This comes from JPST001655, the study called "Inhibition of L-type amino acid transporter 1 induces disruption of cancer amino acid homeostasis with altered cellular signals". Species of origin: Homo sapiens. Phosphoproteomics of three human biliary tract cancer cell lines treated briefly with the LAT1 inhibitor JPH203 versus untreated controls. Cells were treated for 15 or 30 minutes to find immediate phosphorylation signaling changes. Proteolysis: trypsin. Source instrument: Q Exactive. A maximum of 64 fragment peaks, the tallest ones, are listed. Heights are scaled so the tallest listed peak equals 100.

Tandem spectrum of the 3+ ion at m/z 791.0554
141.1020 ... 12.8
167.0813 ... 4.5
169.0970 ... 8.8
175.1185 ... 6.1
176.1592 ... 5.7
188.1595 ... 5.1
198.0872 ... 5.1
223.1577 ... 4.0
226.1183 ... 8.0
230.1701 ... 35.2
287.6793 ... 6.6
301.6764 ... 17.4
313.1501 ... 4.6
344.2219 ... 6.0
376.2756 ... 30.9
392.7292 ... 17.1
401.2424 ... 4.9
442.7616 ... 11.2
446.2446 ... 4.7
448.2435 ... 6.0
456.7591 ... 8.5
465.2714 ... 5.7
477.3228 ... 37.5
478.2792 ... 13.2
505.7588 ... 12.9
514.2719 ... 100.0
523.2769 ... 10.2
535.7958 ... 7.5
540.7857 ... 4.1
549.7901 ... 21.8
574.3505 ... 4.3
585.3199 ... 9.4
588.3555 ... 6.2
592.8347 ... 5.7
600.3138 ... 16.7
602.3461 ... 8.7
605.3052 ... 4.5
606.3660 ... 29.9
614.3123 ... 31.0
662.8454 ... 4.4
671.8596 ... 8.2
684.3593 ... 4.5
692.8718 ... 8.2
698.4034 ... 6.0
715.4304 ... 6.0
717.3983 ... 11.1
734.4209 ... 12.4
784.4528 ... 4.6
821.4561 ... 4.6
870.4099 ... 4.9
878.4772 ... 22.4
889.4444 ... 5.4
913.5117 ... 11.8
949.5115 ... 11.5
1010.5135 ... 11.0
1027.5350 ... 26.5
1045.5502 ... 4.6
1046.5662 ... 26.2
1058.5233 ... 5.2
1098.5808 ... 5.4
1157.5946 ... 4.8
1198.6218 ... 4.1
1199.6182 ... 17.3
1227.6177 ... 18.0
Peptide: [TMT6plex]-RSELS[Phospho]QDAEPAGSQETK[TMT6plex]
Confidence: 0.99
Also possible: none
Molecular formula: C89[13C]8H162N25[15N]2O39P
Intensity explained: 70%
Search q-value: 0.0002
Taxon: Homo sapiens
Precursor neutral mass: 2370.144 Da
Stretches of unproven order: R1-E3, S5-E9
Peak assignments:
141.1020 ... 12.8 int. PA-CO
167.0813 ... 4.5 n/a
169.0970 ... 8.8 int. PA
175.1185 ... 6.1 n/a
176.1592 ... 5.7 n/a
188.1595 ... 5.1 n/a
198.0872 ... 5.1 n/a
223.1577 ... 4.0 n/a
226.1183 ... 8.0 int. PAG
230.1701 ... 35.2 cleaved tag
287.6793 ... 6.6 n/a
301.6764 ... 17.4 b3(2+)
313.1501 ... 4.6 int. PAGS
344.2219 ... 6.0 n/a
376.2756 ... 30.9 y1
392.7292 ... 17.1 b5-H3PO4(2+)
401.2424 ... 4.9 n/a
442.7616 ... 11.2 n/a
446.2446 ... 4.7 n/a
448.2435 ... 6.0 n/a
456.7591 ... 8.5 b6-H3PO4(2+)
465.2714 ... 5.7 n/a
477.3228 ... 37.5 y2
478.2792 ... 13.2 n/a
505.7588 ... 12.9 n/a
514.2719 ... 100.0 b7-H3PO4(2+)
523.2769 ... 10.2 n/a
535.7958 ... 7.5 n/a
540.7857 ... 4.1 n/a
549.7901 ... 21.8 b8-H3PO4(2+)
574.3505 ... 4.3 a3
585.3199 ... 9.4 b3-NH3
588.3555 ... 6.2 y3-H2O
592.8347 ... 5.7 n/a
600.3138 ... 16.7 n/a
602.3461 ... 8.7 b3
605.3052 ... 4.5 n/a
606.3660 ... 29.9 y3
614.3123 ... 31.0 b9-H3PO4(2+)
662.8454 ... 4.4 n/a
671.8596 ... 8.2 n/a
684.3593 ... 4.5 n/a
692.8718 ... 8.2 n/a
698.4034 ... 6.0 b4-NH3
715.4304 ... 6.0 b4
717.3983 ... 11.1 y4-NH3
734.4209 ... 12.4 y4
784.4528 ... 4.6 b5-H3PO4
821.4561 ... 4.6 y5
870.4099 ... 4.9 n/a
878.4772 ... 22.4 y6
889.4444 ... 5.4 n/a
913.5117 ... 11.8 n/a
949.5115 ... 11.5 y7
1010.5135 ... 11.0 n/a
1027.5350 ... 26.5 b7-H3PO4
1045.5502 ... 4.6 n/a
1046.5662 ... 26.2 y8
1058.5233 ... 5.2 n/a
1098.5808 ... 5.4 b8-H3PO4
1157.5946 ... 4.8 y9-H2O
1198.6218 ... 4.1 n/a
1199.6182 ... 17.3 n/a
1227.6177 ... 18.0 b9-H3PO4